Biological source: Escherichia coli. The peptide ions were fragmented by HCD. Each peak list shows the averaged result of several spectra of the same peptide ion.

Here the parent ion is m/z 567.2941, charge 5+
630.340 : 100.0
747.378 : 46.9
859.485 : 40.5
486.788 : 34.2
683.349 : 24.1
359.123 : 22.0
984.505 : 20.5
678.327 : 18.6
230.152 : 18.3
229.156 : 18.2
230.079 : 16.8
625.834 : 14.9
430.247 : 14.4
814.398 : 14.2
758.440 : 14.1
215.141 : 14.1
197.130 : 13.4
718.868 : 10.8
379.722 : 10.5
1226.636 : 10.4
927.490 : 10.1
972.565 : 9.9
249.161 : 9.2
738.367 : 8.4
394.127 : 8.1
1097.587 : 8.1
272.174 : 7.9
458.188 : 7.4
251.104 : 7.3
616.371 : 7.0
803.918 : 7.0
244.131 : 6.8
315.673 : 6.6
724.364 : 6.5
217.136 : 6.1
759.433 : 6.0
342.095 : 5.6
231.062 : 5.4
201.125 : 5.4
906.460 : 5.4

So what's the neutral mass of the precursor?
A neutral mass of 2831.434 Da follows from (m/z − 1.00728) × 5.

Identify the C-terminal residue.
The residue is arginine (R).

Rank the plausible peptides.
DNEVDKILGLEIGADDYITKPFNPR
Match confidence: 99%
Close rivals: n/a

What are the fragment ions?
IT-H2O internal	197.130
IT internal	215.141
b(2)	230.079
TK internal	230.152
DD internal	231.062
DK internal	244.131
y(2)	272.174
y(5)^2+	315.673
b(3)-NH3	342.095
b(3)	359.123
y(6)^2+	379.722
DDY internal	394.127
y(7)^2+	430.247
b(4)	458.188
y(8)^2+	486.788
y(10)^2+	625.834
y(5)	630.340
y(11)^2+	683.349
y(12)^2+	718.868
y(13)-H2O^2+	738.367
y(13)^2+	747.378
y(6)	758.440
y(6) iso1	759.433
y(14)^2+	803.918
b(7)	814.398
y(7)	859.485
b(8)	927.490
y(8)	972.565
b(9)	984.505
b(10)	1097.587
b(11)	1226.636

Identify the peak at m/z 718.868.
The peak at m/z 718.868 comes from y(12)^2+, that is, the last 12 residues (ADDYITKPFNPR), charge 2+.

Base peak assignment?
The peak at m/z 630.340 is the ion y(5), which here means the last 5 residues (PFNPR), charge 1+.

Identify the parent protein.
Aerobic respiration control protein ArcA (arcA, P0A9Q1), residues 84 to 108.